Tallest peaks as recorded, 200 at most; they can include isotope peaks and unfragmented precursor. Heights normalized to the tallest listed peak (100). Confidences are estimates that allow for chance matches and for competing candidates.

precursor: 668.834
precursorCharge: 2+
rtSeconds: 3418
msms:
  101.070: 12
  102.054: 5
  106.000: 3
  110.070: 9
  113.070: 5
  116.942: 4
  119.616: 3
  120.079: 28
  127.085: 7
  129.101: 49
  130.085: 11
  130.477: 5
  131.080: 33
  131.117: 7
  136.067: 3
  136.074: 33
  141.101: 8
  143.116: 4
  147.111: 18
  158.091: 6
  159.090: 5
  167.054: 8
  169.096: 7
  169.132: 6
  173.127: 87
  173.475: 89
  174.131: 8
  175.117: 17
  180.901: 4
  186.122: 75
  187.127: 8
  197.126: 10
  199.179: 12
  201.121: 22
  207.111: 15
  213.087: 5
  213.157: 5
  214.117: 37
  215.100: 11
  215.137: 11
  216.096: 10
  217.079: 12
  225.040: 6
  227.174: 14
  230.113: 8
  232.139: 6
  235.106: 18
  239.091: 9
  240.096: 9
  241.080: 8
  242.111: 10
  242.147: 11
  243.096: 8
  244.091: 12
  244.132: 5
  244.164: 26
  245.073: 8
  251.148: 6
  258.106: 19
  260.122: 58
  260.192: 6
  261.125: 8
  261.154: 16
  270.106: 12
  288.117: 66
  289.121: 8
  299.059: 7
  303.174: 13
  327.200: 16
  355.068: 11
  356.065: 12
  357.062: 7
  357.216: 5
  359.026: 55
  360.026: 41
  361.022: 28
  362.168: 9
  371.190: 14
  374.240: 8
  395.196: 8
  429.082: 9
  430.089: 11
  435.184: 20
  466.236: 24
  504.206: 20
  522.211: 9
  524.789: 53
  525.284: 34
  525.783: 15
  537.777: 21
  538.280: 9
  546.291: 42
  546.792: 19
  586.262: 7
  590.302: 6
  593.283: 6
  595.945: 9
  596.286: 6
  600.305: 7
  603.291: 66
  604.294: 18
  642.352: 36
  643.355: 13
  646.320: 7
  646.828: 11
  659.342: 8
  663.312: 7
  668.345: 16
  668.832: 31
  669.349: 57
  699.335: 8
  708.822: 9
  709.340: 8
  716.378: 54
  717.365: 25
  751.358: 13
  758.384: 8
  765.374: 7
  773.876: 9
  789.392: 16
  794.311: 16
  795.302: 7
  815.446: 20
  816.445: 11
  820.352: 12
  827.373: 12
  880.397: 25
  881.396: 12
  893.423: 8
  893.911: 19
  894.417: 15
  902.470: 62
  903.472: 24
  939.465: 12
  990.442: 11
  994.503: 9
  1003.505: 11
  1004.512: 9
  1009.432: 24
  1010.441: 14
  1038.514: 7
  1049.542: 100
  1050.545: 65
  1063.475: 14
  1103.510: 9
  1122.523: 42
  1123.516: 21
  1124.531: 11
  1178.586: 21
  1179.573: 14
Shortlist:
1) [Carbamidomethyl]-TEFSVLHYAGR - 0.80
2) TE[Carbamidomethyl]FSVLHYAGR - 0.05
3) anything else - 0.15
Same sequence; the site is what is uncertain.
Source protein: Myosin-11-like isoform X1 (ROHU_015601, A0A498NNZ3)
Residues: 513-523
Species: Labeo rohita
Ions assigned (top candidate): 1049.542 [y9]; 603.291 [y5]; 288.117 [b2]; 1050.545 [y9 isotope]; 902.470 [y8]; 260.122 [a2]; 716.378 [y6]; 131.080 [a1]; 136.074 [imm. Y]; 668.832 [precursor^2+]; 120.079 [imm. F]; 903.472 [y8 isotope]; 466.236 [y4]; 1178.586 [y10]; 815.446 [y7]; 504.206 [b4-H2O]; 435.184 [b3]; 604.294 [y5 isotope]; 175.117 [y1]; 303.174 [y3]; 270.106 [b2-H2O]; 816.445 [y7 isotope]; 110.070 [imm. H]; 522.211 [b4]; 261.125 [a2 isotope]; 289.121 [b2 isotope]; 586.262 [y5-NH3]; 158.091 [y1-NH3]; 232.139 [y2]; 102.054 [imm. E]

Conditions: Biological source: Labeo rohita. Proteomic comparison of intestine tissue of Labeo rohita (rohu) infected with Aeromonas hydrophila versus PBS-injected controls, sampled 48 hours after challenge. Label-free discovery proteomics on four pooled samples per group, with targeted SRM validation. Conditions of this sample: material: intestine tissue; treatment: vehicle (PBS injection); time: 48 hours post infection. Digestion enzyme: trypsin. Fragment spectra were generated by HCD and measured on Orbitrap Fusion.